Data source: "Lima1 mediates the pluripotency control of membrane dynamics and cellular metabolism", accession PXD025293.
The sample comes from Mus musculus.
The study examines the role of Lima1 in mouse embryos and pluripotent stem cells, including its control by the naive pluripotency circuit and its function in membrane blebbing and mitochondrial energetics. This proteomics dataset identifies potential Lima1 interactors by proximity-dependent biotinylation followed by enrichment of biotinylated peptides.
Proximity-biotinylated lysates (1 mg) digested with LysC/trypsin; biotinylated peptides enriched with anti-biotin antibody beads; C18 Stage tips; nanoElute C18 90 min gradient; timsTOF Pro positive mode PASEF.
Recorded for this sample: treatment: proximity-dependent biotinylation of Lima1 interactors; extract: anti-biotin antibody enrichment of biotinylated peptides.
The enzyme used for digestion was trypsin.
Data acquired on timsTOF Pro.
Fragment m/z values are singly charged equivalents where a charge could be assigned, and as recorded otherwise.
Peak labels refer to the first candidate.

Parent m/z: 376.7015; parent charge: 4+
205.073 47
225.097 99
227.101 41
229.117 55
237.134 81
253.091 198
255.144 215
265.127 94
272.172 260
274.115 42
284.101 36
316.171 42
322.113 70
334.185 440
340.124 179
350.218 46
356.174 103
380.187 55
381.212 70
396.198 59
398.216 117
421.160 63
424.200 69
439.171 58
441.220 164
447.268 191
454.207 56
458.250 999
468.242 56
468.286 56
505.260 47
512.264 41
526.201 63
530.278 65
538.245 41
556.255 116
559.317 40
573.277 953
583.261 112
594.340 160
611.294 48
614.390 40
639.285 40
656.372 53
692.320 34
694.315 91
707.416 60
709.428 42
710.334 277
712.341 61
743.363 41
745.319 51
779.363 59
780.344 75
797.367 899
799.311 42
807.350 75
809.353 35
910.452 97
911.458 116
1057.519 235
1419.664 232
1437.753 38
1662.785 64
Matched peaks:
ion	m/z
y2 +PR	272.172
y3 +W	458.250
y4 +D	573.277
y5 +H	710.334
y6 +S	797.367
y7 +L	910.452
y8 +F	1057.519
b3 +PVH	334.185
b4 +I	447.268
b5 +F	594.340
b6 +L	707.416
y2-NH3	255.144
y3-NH3	441.220
y4-NH3	556.255
y5-H2O	692.320
y6-H2O	779.363
y6-NH3	780.344
internal SH	225.097
internal VH	237.134
internal HD	253.091
internal SHD-H2O	322.113
internal SHD	340.124
internal VHI	350.218
internal HIF	398.216
internal HDW	439.171
internal SHDW	526.201
Candidate: PVHIFLSHDWPR (confidence 0.99)
Modifications: none
Chemical formula: C72H102N20O16
Backbone bonds with an ion: 8 of 11
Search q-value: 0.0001
Protein's organism: Mus musculus
Stretches of unproven order: P1-H3, P11-R12